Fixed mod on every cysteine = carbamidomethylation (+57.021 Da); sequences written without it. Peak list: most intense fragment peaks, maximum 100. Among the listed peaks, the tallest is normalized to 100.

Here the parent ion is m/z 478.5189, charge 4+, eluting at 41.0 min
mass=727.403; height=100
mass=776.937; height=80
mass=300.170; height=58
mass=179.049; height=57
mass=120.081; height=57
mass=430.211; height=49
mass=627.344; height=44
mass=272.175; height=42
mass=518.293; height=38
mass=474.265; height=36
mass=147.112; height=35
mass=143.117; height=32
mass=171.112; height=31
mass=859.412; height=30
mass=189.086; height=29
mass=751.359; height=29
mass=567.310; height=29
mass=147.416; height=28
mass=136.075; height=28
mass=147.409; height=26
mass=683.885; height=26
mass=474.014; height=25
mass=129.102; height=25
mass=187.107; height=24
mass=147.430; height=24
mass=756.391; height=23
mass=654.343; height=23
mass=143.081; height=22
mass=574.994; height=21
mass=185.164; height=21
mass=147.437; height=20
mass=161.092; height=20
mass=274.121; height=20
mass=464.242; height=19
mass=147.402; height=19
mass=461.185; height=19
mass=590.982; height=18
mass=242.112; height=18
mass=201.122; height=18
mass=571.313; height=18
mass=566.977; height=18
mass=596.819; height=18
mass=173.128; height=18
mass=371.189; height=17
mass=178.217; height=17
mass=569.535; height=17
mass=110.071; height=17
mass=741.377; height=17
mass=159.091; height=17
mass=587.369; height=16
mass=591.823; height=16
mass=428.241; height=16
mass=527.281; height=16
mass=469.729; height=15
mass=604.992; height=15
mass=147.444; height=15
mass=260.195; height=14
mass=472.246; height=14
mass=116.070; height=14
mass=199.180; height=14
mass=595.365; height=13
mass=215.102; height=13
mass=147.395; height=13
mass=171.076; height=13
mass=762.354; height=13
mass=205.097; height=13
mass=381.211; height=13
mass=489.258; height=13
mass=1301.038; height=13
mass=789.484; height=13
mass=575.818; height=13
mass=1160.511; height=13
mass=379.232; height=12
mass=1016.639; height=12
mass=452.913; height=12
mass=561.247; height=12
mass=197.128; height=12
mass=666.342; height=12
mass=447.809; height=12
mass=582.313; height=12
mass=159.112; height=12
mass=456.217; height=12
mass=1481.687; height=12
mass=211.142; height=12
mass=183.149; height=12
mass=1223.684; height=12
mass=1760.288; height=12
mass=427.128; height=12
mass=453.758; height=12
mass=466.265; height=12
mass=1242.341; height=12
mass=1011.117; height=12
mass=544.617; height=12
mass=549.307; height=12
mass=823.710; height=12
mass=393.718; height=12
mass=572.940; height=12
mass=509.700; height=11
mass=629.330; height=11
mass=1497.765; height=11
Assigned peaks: {"147.11": "y1", "587.37": "y5", "591.82": "y10++", "627.34": "y11++", "683.89": "y12++", "727.40": "y13++", "776.94": "y14++", "518.29": "y14+++", "574.99": "y16+++", "189.09": "b2", "129.10": "y1-H2O", "171.08": "b2-H2O", "242.11": "b3-H2O", "527.28": "b6-H2O", "596.82": "b12-NH3++", "161.09": "a2", "474.01": "parent-H2O++++", "474.27": "parent-NH3++++", "110.07": "imm(H)"}
Potential peptides:
#1 STAVVSLANTKHDLDLVK | fairly high, 90%
Formula: C83H143N23O28
Monoisotopic mass: 1910.0473 Da
Precursor error: -0.4 ppm
Share of listed intensity explained: 28%
Bonds covered: 8 of 17
Precursor neutral mass: 1910.046 Da
Order not shown by the fragments: S1-T2, A3-V4, N9-D13, L14-V17

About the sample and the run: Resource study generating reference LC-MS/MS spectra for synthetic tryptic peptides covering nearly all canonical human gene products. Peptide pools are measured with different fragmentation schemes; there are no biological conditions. Sample conditions: run type: standard. Fragmentation: HCD. Source: synthetic peptides.